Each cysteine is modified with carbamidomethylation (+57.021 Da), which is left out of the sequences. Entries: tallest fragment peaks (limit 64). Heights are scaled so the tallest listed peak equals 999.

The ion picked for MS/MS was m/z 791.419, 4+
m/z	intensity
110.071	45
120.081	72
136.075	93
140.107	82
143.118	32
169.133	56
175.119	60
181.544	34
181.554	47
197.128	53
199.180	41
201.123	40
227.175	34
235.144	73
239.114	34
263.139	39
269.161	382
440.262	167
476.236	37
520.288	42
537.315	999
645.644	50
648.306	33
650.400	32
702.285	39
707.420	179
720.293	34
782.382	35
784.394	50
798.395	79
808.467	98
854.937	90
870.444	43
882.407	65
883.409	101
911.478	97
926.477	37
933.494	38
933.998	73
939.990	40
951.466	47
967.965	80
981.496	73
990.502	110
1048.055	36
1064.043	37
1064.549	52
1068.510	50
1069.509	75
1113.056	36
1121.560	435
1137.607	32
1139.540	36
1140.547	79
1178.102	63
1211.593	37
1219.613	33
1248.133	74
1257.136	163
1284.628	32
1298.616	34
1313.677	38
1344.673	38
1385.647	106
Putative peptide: VYEGERPLTK[Propionyl]DNHLLGTFDLTGIPPAPR
Chance of being right: 0.85
Lower-ranked matches: none of these 0.15
Theoretical neutral mass: 3161.6509 Da
Bonds covered: 14 of 27
Taxon: Homo sapiens
Measured neutral mass: 3161.647 Da
Order taken from the database: V1-Y2, E3-D11, N12-H13, T17-F18, P25-P27
Interpreted peaks:
m/z 110.071: imm. H
m/z 120.081: imm. F
m/z 136.075: imm. Y
m/z 175.119: y(1)
m/z 199.180: int LL-CO
m/z 227.175: int LL
m/z 235.144: a(2)
m/z 263.139: b(2)
m/z 269.161: y(5)++
m/z 440.262: y(4)
m/z 520.288: y(5)-NH3
m/z 537.315: y(5)
m/z 650.400: y(6)
m/z 707.420: y(7)
m/z 798.395: b(13)++
m/z 808.467: y(8)
m/z 854.937: b(14)++
m/z 911.478: b(15)++
m/z 926.477: b(8)-H2O
m/z 939.990: b(16)++
m/z 1064.043: b(18)++
m/z 1064.549: b(18)++ isotope
m/z 1113.056: b(19)-NH3++
m/z 1121.560: b(19)++
m/z 1178.102: b(20)++
m/z 1219.613: b(21)-H2O++
m/z 1248.133: b(22)-H2O++
m/z 1257.136: b(22)++
m/z 1313.677: b(23)++
m/z 1344.673: b(11)

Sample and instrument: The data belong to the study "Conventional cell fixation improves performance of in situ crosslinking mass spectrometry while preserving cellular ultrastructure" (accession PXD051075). Species in the dataset: Escherichia coli and Homo sapiens. The sample: strain: A549; material: cells; treatment: 4% formaldehyde fixation; dose: 1 mM labeling reagent; time: 30 min labeling; medium: Ham's F-12K with 10% FBS. The digest was prepared with trypsin. Acquisition details: instrument Orbitrap Eclipse, fragmentation HCD.